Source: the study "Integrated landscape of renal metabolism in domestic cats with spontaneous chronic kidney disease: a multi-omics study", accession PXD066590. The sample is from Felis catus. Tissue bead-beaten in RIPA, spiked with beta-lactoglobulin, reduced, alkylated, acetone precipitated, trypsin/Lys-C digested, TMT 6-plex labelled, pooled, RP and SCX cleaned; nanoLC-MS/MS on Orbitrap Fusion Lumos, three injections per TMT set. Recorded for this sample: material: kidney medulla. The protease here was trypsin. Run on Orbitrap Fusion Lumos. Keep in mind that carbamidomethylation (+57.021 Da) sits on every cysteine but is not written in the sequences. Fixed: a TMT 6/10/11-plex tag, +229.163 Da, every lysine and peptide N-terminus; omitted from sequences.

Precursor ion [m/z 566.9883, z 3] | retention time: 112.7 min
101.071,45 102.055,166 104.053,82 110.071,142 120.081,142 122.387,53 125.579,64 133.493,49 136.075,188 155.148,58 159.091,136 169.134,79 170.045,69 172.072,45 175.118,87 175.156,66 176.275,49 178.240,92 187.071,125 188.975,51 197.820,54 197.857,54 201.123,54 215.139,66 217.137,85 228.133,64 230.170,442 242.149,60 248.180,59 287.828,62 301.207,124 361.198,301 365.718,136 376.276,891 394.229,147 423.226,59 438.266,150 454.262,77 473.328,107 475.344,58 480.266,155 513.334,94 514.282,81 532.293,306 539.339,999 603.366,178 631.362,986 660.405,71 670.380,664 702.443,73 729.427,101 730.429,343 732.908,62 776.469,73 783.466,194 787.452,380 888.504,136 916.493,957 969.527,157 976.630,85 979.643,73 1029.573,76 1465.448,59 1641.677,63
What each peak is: 376.276: y1 +K; 539.339: y2 +Y; 670.380: y3 +M; 783.466: y4 +L; 969.527: y6 +GE; 532.293: b4; 631.362: b5 +V; 730.429: b6 +V; 787.452: b7 +G; 916.493: b8 +E; 1029.573: b9 +L; 514.282: b4-18; 603.366: a5; 888.504: a8; 187.071: int. GE; 102.055: immonium E; 104.053: immonium M; 136.075: immonium Y; 230.170: tag ion
Assignment: GTGSVVGELMYK, probability 99%
Elemental formula: C70[13C]8H129N15[15N]2O22S | Calculated monoisotopic mass: 1697.9428 Da | Share of listed intensity explained: 66% | Cleavages seen: 8 of 11 | Source protein: EF-hand domain-containing protein (SLC25A12, A0ABI7Z6T5) | Species: Felis catus | Measured neutral mass: 1697.943 Da